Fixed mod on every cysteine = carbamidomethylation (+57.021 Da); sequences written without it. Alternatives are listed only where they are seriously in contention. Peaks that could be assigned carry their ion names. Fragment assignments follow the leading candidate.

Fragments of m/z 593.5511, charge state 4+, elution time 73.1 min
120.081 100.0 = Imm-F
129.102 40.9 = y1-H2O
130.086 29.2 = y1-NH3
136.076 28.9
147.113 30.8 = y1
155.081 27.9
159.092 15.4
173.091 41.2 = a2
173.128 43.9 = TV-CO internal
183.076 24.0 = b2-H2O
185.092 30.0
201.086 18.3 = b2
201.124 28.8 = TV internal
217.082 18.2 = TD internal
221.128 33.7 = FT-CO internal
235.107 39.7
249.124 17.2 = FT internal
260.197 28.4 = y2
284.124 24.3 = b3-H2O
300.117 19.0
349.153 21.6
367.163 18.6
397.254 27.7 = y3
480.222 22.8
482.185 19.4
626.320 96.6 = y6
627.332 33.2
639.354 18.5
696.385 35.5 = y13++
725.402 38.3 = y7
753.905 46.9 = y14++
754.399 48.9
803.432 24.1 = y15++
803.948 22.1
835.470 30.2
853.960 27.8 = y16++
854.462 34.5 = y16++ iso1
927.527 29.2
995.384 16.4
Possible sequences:
1) EATTDFTVDARPLTQVGGDHIK [90%]
Modified residues: none
Elemental formula: C102H163N29O36
Precursor mass error: -2.6 ppm
Protein's organism: Rattus norvegicus

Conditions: Sampled organism(s): Rattus norvegicus. Protease for the digest: trypsin. The instrument was Q Exactive.